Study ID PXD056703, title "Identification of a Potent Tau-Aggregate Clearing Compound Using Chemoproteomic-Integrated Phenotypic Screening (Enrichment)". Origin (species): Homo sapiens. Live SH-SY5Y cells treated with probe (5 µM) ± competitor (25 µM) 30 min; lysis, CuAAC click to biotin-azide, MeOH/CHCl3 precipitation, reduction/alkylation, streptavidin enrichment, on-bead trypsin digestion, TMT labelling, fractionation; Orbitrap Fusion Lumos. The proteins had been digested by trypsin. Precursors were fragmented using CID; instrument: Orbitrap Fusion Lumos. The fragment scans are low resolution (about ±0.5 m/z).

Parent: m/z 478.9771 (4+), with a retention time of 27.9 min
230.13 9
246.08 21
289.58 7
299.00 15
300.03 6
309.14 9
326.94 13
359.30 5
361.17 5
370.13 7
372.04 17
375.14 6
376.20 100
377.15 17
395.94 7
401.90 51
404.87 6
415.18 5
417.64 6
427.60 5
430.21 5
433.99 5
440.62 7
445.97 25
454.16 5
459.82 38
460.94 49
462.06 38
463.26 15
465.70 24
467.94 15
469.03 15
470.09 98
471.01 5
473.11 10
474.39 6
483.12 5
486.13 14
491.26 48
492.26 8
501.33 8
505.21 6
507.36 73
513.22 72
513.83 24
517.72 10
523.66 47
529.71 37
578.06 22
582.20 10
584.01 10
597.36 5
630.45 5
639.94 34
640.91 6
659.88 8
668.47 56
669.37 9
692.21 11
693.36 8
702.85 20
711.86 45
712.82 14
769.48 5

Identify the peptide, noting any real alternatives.
  YYLHDDREGEGSDK[TMT6plex] (99%)

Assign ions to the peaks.
y1 +K[TMT6plex] at 376.20 | y2 +D at 491.26 | y2++ at 246.08 | y12+++ at 529.71 | y13+++ +Y at 584.01 | b2 +YY at 326.94 | b5 +LHD at 692.21 | b10++ at 639.94 | b11++ +G at 668.47 | b12++ +S at 711.86 | b13++ +D at 769.48 | b13+++ at 513.22 | b12-H2O++ at 702.85 | a2 at 299.00 | b7-H2O++ or y2-H2O at 473.11 | y3 or y13-H2O+++ at 578.06 | y1 isotope at 377.15 | y2 isotope at 492.26

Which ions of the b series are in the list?
b2, b5, b10, b11, b12 and b13.

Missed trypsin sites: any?
missed=1; after R7.

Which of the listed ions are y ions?
y1, y2, y12 and y13.

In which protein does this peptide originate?
Thyroid hormone receptor-associated protein 3 (THRAP3, Q9Y2W1), residues 880 to 893.